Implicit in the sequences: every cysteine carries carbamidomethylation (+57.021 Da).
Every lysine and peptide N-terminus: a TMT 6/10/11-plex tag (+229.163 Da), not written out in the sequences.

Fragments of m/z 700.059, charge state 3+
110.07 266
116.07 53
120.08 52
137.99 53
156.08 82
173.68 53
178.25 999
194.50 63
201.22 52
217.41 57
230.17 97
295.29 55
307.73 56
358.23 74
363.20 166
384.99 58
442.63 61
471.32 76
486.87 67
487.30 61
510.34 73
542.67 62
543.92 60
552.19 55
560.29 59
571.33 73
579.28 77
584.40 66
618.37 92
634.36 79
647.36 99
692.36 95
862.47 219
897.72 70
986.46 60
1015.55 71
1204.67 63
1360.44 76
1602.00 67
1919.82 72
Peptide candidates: {"QLLQAGTGTHGILTDSTR": "fairly high, 90%"}
Mods: only the fixed ones
Molecular formula: C86[13C]4H153N26[15N]O30
Share of listed intensity explained: 30%
Bonds covered: 8 of 17
Neutral mass: 2097.155 Da
What each peak is:
immonium H	110.07
tag ion	230.17
b1	358.23
y3	363.20
b2	471.32
y5	579.28
b3	584.40
b11^2	647.36
y6	692.36
y8	862.47

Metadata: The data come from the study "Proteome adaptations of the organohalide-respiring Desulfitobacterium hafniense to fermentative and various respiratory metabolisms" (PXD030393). Biological source: Desulfitobacterium hafniense DCB-2. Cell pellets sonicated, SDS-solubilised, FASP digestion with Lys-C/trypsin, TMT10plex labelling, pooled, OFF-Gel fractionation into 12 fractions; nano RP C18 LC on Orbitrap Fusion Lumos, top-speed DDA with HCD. Recorded for this sample: strain: DCB-2; material: cells; extract: OFF-Gel peptide fraction; fraction: 10. Proteins were subjected to digestion with trypsin. Fragmentation was carried out by HCD, with Orbitrap Fusion Lumos as the instrument.